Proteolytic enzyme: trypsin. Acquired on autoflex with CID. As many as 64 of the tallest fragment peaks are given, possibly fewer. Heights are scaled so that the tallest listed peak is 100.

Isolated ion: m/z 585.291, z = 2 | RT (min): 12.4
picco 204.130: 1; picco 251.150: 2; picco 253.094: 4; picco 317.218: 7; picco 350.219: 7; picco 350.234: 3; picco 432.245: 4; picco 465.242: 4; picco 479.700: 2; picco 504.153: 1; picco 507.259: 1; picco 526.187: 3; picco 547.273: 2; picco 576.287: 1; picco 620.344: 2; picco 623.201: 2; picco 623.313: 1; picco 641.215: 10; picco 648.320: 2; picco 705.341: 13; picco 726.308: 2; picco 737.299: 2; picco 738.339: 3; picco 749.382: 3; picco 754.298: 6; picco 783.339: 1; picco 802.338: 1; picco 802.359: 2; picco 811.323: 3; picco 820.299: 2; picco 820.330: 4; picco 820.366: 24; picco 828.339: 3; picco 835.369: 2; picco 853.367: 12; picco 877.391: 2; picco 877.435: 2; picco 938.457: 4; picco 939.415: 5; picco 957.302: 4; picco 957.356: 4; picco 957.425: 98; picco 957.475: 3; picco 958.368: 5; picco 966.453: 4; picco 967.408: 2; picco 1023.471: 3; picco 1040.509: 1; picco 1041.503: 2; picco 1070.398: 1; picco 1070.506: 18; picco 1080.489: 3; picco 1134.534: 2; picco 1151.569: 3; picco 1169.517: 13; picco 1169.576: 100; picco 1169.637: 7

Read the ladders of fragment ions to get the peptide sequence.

The neutral mass of the precursor (m/z 585.291, 2+) is 1168.567 Da.

y series read C-terminus first; origin at water plus a proton (19.018):
y2 204.130: +185.112 = a gap consistent with G + K
y3 317.218: +113.088 = L/I
y4 432.245: +115.027 = D
y5 547.273: +115.028 = D
y6 648.320: +101.047 = T
y7 705.341: +57.021 = G
y8 820.366: +115.025 = D
y9 957.425: +137.059 = H
y10 1070.506: +113.081 = L/I
What remains between the final y ion and the whole peptide (MH+)? 99.07 = V

b ions in order from the N-terminus, measured from a proton (1.007):
b(n) 350.219: +349.212 = a gap (residues unknown)
b(n) 465.242: +115.023 = D
b(n) 623.313: +158.071 = a gap consistent with A + S, or G + T
b(n) 738.339: +115.026 = D
b(n) 853.367: +115.028 = D
b(n) 966.453: +113.086 = L/I
b(n) 1023.471: +57.018 = G
Step from the last b ion to MH+ less water: 128.09 = K

The peptide assignment is VIHDGTDDLGK, for which the calculated mass is 1168.572 Da. Telling L from I takes more than these masses.

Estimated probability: 99%
Fragment annotation: y2 = 204.130 | int(IH) = 251.150 | int(HD) = 253.094 | y3 = 317.218 | b3 = 350.219 | y4 = 432.245 | b4 = 465.242 | y5 = 547.273 | precursor-H2O²⁺ = 576.287 | b6 = 623.313 | y6 = 648.320 | y7 = 705.341 | b7 = 738.339 | y8-H2O = 802.359 | y8 = 820.366 | b8 = 853.367 | a9 = 938.457 | y9-H2O = 939.415 | y9 = 957.425 | b9 = 966.453 | b10 = 1023.471 | y10 = 1070.506 | precursor = 1169.576